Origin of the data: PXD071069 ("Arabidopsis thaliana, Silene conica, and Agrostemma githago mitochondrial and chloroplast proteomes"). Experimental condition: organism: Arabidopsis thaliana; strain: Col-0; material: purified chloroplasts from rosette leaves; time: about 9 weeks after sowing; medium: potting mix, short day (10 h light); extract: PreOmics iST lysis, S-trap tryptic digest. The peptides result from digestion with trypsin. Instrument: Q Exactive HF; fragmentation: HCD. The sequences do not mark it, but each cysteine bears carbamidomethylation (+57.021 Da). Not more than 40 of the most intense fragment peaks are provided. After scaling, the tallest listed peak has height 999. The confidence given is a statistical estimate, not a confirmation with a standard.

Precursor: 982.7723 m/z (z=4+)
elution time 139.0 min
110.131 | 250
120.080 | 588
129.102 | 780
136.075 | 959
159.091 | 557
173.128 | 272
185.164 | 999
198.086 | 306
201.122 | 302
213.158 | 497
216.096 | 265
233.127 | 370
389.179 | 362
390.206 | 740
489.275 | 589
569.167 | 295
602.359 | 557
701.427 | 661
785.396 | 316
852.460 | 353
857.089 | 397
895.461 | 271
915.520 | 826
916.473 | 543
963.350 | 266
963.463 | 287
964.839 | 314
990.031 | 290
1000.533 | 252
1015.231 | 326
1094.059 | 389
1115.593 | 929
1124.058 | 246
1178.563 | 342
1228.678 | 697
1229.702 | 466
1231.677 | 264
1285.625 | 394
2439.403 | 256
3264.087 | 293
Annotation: y4 (390.206); y5 +V (489.275); y6 +L (602.359); y7 +V (701.427); y9 +DV (915.520); y11 +EA (1115.593); y12 +L (1228.678); b18++ (916.473); b20++ +PA (1000.533); b26-NH3++ (1285.625); internal-SAG-H2O (198.086); internal-SAG (216.096)
Rank 1: TKVVSVDSSSDGVKLTVEPAEGGEQSILEADVVLVSAGR, 60%
Measured neutral mass: 3927.060 Da